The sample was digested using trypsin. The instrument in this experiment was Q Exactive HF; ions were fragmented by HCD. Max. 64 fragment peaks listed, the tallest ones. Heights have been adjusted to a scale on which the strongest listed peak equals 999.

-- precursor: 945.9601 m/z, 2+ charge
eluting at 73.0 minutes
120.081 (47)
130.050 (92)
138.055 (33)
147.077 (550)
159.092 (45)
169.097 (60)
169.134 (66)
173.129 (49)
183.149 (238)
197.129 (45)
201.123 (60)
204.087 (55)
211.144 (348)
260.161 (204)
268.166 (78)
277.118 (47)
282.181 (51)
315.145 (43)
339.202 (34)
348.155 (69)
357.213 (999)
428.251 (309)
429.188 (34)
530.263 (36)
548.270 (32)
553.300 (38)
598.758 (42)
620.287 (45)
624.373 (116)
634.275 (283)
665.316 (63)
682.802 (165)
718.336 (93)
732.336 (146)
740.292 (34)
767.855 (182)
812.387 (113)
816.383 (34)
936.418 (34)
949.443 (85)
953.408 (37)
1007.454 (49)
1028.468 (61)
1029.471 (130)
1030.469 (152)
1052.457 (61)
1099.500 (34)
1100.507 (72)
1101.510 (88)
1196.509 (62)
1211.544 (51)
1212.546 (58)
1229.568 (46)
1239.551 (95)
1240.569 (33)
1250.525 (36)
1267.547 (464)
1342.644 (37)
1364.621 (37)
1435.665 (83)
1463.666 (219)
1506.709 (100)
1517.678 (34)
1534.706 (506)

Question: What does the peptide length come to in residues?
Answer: Number of residues: 17.

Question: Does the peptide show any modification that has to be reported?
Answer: No, nothing to report.

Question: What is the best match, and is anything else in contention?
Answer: WQNVHFHCSGAPVAPLQ [99%]

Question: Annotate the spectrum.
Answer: 357.21 = y3, 147.08 = y1, 1534.71 = b14, 1267.55 = b11, 211.14 = int(PL), 428.25 = y4, 634.28 = b11++, 183.15 = int(PL-CO), 1463.67 = b13, 260.16 = y2, 767.86 = b14++, 682.80 = b12++, 732.34 = b13++, 624.37 = y6, 812.39 = b6, 1506.71 = a14, 1239.55 = a11, 130.05 = y1-NH3, 949.44 = b7, 1435.67 = a13, 268.17 = int(APV), 169.13 = int(PV-CO), 665.32 = b5, 1196.51 = b10, 1052.46 = b8, 169.10 = int(AP), 282.18 = int(APL), 120.08 = immonium F, 197.13 = int(PV), 159.09 = immonium W, 315.15 = b2, 598.76 = b10++, 1250.53 = b11-NH3, 816.38 = b15++, 1517.68 = b14-NH3, 429.19 = b3, 339.20 = y3-H2O

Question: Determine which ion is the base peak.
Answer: The peak at m/z 357.213 is the ion y3, which here means the last 3 residues (PLQ), charge 1+.

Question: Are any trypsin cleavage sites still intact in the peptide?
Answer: No missed sites.

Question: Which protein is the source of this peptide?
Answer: Calcium/calmodulin-dependent protein kinase type II subunit beta (Camk2b, P28652), residues 526 to 542.

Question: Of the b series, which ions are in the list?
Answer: b2, b3, b5, b6, b7, b8, b10, b11, b12, b13, b14 and b15.